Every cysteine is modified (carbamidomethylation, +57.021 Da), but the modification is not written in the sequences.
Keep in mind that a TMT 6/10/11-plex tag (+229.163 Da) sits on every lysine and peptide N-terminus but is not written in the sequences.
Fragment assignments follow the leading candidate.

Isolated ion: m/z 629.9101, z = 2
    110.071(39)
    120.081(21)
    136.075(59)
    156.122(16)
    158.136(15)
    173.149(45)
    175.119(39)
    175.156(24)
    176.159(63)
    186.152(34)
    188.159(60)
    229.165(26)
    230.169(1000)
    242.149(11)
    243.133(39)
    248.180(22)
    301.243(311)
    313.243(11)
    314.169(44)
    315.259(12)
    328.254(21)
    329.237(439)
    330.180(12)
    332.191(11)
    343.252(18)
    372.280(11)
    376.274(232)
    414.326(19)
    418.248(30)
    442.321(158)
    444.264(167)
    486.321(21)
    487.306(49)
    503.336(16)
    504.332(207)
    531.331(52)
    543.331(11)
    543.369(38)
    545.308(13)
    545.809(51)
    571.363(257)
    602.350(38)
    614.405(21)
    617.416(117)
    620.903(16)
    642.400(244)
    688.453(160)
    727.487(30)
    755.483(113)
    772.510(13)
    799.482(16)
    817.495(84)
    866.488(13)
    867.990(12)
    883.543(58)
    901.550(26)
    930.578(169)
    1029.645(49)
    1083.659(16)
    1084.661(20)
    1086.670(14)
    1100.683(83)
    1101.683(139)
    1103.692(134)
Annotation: 376.274 [y1 +K] | 504.332 [y2 +Q] | 617.416 [y3 +I] | 688.453 [y4 +A] | 817.495 [y5 +E] | 930.578 [y6 +L] | 329.237 [b1 +V] | 442.321 [b2 +L] | 571.363 [b3 +E] | 642.400 [b4 +A] | 755.483 [b5 +I] | 883.543 [b6 +Q] | 486.321 [y2-H2O] | 487.306 [y2-NH3] | 799.482 [y5-H2O] | 301.243 [a1] | 414.326 [a2] | 543.369 [a3] | 614.405 [a4] | 727.487 [a5] | 620.903 [prec-H2O++] | 242.149 [internal IQ] | 243.133 [internal LE] | 314.169 [internal LEA] | 230.169 [whole tag]
First choice: VLEAIQK [99%]
Modified residues: only the fixed ones
Calculated monoisotopic mass: 1257.8062 Da
Matched intensity: 73%
Cleavages seen: 6 of 6
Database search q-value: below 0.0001
Source protein: Paired amphipathic helix protein Sin3a (Sin3a, Q60520)
Protein positions: 633-639
Measured neutral mass: 1257.806 Da
Residues the ladder does not order: none

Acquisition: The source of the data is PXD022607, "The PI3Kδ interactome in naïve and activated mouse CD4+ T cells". Taxonomy: Mus musculus. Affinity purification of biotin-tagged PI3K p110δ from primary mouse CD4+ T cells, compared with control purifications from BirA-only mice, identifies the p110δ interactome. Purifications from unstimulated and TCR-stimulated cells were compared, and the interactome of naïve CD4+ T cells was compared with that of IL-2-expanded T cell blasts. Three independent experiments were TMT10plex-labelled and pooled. Sample conditions: material: CD4+ T cell blasts; extract: streptavidin affinity purification; mixed: p110δ-AviTag vs control pull-down, unstimulated vs TCR-stimulated. The proteins were cleaved with trypsin. Run on Q Exactive Plus, fragmented with HCD.